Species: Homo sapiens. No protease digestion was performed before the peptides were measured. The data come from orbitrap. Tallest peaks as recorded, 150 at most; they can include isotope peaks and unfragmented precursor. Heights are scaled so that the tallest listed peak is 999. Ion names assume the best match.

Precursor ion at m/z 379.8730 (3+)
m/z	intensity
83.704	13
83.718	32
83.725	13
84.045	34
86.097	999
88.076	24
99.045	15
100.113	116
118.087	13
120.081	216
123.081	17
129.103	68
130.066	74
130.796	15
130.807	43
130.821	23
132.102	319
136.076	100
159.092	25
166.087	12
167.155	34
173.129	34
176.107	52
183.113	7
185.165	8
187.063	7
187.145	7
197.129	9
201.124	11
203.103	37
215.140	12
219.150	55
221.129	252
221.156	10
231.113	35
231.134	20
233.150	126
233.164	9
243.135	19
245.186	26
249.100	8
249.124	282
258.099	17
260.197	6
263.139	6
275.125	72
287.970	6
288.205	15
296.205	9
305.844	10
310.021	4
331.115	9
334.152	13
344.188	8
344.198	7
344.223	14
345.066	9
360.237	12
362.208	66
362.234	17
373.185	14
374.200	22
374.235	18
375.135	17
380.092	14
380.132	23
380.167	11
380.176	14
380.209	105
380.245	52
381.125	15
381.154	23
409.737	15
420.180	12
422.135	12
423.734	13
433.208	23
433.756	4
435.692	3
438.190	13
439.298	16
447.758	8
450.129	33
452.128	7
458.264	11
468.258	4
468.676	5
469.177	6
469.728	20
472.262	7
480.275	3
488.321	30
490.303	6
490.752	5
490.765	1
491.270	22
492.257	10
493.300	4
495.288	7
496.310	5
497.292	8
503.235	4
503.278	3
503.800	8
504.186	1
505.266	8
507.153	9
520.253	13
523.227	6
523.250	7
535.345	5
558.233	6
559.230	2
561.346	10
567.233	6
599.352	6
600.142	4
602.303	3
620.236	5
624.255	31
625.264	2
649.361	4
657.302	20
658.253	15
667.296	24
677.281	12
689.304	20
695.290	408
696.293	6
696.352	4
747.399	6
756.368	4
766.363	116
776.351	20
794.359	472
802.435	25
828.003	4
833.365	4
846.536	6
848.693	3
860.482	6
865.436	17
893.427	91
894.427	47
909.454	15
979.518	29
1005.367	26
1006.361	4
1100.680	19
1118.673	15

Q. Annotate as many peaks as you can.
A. 132.102 y1 +L; 245.186 y2 +I; 275.125 b2 +HH; 438.190 b3 +Y; 567.233 b4 +E; 624.255 b5 +G; 695.290 b6 +A; 794.359 b7 +V; 893.427 b8 +V; 420.180 b3-H2O; 677.281 b6-H2O; 776.351 b7-H2O; 667.296 a6; 766.363 a7; 865.436 a8; 374.200 precursor-NH3+++; 84.045 immonium E-H2O; 86.097 immonium L/I; 136.076 immonium Y; 625.264 b5 isotope; 696.293 b6 isotope; 894.427 b8 isotope

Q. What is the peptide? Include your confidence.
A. HHYEGAVVIL (prob. 0.99)

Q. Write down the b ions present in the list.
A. b2, b3, b4, b5, b6, b7 and b8.

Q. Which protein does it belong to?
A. GMP synthase [glutamine-hydrolyzing] (GMPS, P49915), residues 22 to 31.

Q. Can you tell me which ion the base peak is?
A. The peak at m/z 86.097 is assigned to immonium L/I, which represents the immonium ion of leucine or isoleucine.

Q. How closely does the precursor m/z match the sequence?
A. Compared with the calculated m/z (379.8732), the error amounts to -0.6 ppm.